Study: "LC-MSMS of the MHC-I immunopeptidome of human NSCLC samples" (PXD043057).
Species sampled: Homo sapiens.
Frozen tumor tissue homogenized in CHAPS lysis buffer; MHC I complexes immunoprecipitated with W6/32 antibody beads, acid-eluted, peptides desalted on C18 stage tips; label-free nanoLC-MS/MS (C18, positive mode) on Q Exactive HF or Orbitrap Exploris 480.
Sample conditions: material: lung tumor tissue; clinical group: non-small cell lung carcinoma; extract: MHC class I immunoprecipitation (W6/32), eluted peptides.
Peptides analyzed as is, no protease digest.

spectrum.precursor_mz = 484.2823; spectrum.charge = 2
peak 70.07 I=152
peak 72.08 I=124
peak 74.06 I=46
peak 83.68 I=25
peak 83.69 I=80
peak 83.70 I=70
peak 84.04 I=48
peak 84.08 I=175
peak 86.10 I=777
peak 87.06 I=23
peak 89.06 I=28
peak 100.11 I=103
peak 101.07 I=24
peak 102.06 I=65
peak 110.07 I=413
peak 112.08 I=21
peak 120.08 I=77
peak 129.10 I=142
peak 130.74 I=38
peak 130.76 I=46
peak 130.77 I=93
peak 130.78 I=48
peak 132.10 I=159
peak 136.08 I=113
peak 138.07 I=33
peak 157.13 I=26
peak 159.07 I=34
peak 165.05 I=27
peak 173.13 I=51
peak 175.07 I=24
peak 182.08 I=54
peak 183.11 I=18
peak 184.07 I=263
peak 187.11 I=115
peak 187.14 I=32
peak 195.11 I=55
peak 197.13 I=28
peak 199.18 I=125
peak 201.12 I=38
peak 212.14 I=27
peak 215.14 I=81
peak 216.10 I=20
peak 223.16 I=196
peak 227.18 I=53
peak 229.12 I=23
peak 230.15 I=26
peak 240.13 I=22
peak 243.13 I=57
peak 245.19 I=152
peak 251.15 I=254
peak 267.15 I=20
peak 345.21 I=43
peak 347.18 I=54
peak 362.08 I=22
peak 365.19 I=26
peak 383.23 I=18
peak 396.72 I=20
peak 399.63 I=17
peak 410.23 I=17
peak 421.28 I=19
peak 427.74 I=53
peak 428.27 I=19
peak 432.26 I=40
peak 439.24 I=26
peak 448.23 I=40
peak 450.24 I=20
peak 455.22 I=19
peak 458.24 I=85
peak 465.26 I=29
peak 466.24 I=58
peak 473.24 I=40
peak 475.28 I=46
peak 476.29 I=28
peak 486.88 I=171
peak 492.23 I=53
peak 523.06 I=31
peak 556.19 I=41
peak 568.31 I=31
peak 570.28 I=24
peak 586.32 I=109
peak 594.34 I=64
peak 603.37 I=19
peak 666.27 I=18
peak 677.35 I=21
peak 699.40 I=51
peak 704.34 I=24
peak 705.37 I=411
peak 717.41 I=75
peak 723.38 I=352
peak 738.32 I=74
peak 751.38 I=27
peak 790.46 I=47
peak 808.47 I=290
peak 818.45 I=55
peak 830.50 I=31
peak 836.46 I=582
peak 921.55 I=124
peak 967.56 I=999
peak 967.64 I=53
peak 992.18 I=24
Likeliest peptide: HLNTKELL
Match confidence: 0.99
PTMs: none; Elemental formula: C43H74N12O13; Error: +0.2 ppm; Bonds covered: 7 of 7; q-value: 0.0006; Taxon: Homo sapiens; Observed mass: 966.550 Da; Order not fixed by the main ion series: none
Identified fragments:
- 74.06: immonium T
- 84.04: immonium E-H2O
- 84.08: immonium K-NH3
- 86.10: immonium L/I
- 87.06: immonium N
- 102.06: immonium E
- 110.07: immonium H
- 132.10: y1
- 212.14: TK-H2O internal
- 215.14: EL-CO internal
- 216.10: NT internal
- 223.16: a2
- 227.18: y2-H2O
- 230.15: TK internal
- 243.13: EL internal
- 245.19: y2
- 251.15: b2
- 347.18: b3-H2O
- 365.19: b3
- 448.23: b4-H2O
- 466.24: b4
- 473.24: NTKE internal
- 475.28: precursor-H2O++
- 594.34: b5
- 603.37: y5
- 699.40: y6-H2O
- 705.37: b6-H2O
- 717.41: y6
- 723.38: b6
- 808.47: a7
- 818.45: b7-H2O
- 830.50: y7
- 836.46: b7
- 967.56: precursor